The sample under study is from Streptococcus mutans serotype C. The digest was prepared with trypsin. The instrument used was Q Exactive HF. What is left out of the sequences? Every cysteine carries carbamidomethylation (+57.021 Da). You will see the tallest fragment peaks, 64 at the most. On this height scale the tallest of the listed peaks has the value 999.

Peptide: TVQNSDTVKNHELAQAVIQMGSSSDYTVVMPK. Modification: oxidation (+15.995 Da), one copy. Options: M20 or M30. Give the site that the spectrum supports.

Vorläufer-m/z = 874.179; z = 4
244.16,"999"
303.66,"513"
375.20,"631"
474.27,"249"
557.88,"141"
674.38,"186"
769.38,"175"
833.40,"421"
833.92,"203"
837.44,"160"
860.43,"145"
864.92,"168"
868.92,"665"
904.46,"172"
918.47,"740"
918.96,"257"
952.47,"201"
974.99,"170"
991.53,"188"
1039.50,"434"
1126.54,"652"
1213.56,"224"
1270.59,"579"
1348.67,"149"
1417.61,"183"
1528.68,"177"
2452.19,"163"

The answer is M20, corresponding to TVQNSDTVKNHELAQAVIQM[+15.9949]GSSSDYTVVMPK. ion(s): y3+ at 375.20, y9+ at 1039.50 and y12+ at 1270.59 | fits: M20 | does not fit: M30.

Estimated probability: 99%
Matched peaks: y2+ (244.16), y3+ (375.20), y4+ (474.27), y6+ (674.38), b14++ (769.38), b15++ (833.40), y7+ (837.44), b16-NH3++ (860.43), b16++ (868.92), b17++ (918.47), y8+ (952.47), b18++ (974.99), y9+ (1039.50), y10+ (1126.54), y11+ (1213.56), y12+ (1270.59), y13+ (1417.61), y14-NH3+ (1528.68)